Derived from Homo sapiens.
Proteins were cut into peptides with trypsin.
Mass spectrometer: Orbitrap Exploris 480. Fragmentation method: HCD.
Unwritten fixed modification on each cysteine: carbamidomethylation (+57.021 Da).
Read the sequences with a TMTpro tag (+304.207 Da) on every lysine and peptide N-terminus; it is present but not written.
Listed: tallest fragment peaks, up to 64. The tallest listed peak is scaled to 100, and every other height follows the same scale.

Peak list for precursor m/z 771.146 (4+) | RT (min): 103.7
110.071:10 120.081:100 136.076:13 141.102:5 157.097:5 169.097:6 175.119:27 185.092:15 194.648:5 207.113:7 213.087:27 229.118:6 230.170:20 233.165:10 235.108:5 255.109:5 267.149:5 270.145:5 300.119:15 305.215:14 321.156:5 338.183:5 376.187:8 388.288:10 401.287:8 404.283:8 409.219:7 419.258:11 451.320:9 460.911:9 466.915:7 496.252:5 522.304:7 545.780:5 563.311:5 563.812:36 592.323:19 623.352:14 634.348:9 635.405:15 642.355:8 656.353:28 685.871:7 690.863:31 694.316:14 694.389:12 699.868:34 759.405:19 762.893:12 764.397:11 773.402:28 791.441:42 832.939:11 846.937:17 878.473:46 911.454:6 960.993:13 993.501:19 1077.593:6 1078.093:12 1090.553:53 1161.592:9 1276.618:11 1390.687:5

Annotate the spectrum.
175.119 y1 +R, 338.183 y2 +Y, 409.219 y3 +A, 522.304 y4 +L, 623.352 y5 +T, 694.389 y6 +A, 791.441 y7 +P, 878.473 y8 +S, 993.501 y9 +D, 1090.553 y10 +P, 545.780 y10++, 1161.592 y11 +A, 1276.618 y12 +D, 419.258 b1 +N, 694.316 b3 +CD, 563.812 b4++ +K, 592.323 b5++ +G, 656.353 b6++ +Q, 699.868 b7++ +S, 773.402 b8++ +F, 846.937 b9++ +F, 960.993 b11++ +ID, 321.156 y2-NH3, 690.863 b7-H2O++, 764.397 b8-H2O++, 141.102 int AP-CO, 157.097 int SP-CO, 169.097 int AP, 185.092 int SP, 207.113 int SF-CO, 213.087 int PD, 229.118 int ID, 235.108 int SF, 270.145 int PAT, 300.119 int PDS, 376.187 int FID, 120.081 immonium F, 136.076 immonium Y, 305.215 tag ion

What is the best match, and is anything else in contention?
  NCDKGQSFFIDAPDSPATLAYR 0.99

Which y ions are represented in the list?
y1, y2, y3, y4, y5, y6, y7, y8, y9, y10, y11 and y12.